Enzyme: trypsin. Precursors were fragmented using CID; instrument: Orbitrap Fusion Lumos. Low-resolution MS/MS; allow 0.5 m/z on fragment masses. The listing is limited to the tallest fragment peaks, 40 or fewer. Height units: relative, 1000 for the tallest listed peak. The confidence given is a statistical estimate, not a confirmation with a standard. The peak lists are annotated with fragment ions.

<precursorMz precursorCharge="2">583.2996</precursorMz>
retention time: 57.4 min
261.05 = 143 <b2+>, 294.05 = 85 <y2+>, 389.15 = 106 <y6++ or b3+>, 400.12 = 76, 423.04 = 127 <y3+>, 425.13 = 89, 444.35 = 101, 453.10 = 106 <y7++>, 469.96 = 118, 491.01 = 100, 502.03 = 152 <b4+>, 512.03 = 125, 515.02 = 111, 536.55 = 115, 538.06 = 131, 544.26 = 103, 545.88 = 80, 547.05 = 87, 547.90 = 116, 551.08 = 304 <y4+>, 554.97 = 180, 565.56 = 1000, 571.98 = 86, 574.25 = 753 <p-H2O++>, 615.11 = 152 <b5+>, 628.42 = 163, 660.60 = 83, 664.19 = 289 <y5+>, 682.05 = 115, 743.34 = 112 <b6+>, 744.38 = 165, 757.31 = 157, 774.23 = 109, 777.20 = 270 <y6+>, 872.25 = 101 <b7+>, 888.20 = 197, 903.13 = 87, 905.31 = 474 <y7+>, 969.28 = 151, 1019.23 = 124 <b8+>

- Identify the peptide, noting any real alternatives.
  #1 MEQLLQEFK (high)

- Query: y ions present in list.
  y2, y3, y4, y5, y6 and y7.

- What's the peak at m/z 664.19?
  m/z 664.19 = y5+; the last 5 residues (LQEFK), charge 1+.